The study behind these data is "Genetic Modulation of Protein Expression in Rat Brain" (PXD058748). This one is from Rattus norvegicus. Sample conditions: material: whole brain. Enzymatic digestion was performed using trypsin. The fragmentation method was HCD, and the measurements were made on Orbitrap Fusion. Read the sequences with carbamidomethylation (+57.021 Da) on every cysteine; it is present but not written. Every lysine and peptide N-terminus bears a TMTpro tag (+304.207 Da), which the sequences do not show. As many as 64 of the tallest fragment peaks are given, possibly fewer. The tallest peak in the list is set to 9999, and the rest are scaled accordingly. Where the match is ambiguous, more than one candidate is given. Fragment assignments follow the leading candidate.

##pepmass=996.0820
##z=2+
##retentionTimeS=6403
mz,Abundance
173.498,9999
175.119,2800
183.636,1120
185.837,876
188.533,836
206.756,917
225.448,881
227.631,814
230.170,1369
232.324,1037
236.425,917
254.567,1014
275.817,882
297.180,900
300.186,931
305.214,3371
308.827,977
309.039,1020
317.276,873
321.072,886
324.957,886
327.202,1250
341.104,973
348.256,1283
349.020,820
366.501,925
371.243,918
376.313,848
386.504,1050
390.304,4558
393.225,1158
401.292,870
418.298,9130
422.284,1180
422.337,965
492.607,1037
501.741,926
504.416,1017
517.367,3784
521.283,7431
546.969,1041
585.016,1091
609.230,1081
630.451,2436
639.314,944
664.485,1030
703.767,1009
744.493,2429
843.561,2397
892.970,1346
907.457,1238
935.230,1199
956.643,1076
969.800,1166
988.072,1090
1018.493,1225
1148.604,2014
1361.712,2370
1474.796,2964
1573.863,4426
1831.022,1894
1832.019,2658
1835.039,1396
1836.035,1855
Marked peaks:
175.12: y1
393.23: y3
521.28: y4
907.46: y8
1148.60: y10
1361.71: y12
1474.80: y13
1573.86: y14
418.30: b1
517.37: b2
630.45: b3
744.49: b4
843.56: b5
956.64: b6
1018.49: y9-NH3
390.30: a1
327.20: internal VLN
305.21: cleaved tag
Suggested sequence: IVLNVIQTAVDQFAR
Est. probability: 0.99
Chemical formula: C84[13C]7H152N22[15N]2O25; Theoretical neutral mass: 1990.1536 Da; Precursor error: -2.1 ppm; Bond coverage: 10 of 14; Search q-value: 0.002; Protein: A-kinase anchor protein 12 (Akap12, Q5QD51); Protein positions: 1506-1520; Protein's organism: Rattus norvegicus